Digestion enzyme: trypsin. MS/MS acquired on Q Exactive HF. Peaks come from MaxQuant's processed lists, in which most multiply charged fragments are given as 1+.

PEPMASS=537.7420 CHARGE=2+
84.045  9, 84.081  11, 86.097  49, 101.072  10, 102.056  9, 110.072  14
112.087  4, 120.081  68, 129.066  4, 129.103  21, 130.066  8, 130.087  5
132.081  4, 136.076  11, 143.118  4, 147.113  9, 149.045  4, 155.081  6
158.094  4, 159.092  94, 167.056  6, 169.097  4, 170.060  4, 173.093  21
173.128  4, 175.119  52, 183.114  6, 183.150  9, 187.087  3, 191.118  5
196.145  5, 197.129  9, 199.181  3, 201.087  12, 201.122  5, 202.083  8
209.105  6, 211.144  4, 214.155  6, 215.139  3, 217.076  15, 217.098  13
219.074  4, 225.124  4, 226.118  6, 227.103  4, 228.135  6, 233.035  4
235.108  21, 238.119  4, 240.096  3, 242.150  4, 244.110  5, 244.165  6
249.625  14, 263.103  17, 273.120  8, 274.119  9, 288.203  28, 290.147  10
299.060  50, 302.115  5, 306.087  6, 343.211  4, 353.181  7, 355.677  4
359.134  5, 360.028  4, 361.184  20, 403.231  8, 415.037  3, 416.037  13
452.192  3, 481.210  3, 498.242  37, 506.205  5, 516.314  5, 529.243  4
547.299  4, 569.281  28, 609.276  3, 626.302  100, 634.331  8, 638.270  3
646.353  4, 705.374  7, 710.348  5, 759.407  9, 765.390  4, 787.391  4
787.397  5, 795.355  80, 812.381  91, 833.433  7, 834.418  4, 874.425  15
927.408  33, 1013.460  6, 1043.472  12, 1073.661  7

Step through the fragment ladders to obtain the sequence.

Precursor at m/z 537.7420 and 2+, hence neutral mass 1073.469 Da.

Stepping through the y ions from the C-terminus, beginning from water plus a proton (19.018):
y1 175.119: +156.101 = R
y2 290.147: +115.028 = D
y3 361.184: +71.037 = A
y4 498.242: +137.058 = H
y5 569.281: +71.039 = A
y6 626.302: +57.021 = G
y7 812.381: +186.079 = W
y8 927.408: +115.027 = D
Beyond the last y ion, up to the whole peptide (MH+): 147.07 = F

b ions in order from the N-terminus, measured from a proton (1.007):
b2 263.103: +262.096 = a gap that may be D + F, or M + M (this step gives no order)
b4 506.205: +243.102 = a gap that may be D + K, or D + Q, or E + N, or G + W (this step gives no order)

Calculated mass 1073.468 Da; matched peptide FDWGAHADR.

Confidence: 0.99
Peak annotations: 175.119 y(1); 290.147 y(2); 361.184 y(3); 498.242 y(4); 249.625 y(4)^2; 569.281 y(5); 626.302 y(6); 812.381 y(7); 927.408 y(8); 263.103 b(2); 506.205 b(4); 158.094 y(1)-NH3; 273.120 y(2)-NH3; 609.276 y(6)-NH3; 795.355 y(7)-NH3; 235.108 a(2); 101.072 internal-GA-CO; 129.066 internal-GA; 209.105 internal-AH; 244.110 internal-WG; 274.119 internal-DW-CO; 302.115 internal-DW; 359.134 internal-DWG; 110.072 H immonium; 112.087 R-NH3 immonium; 120.081 F immonium; 159.092 W immonium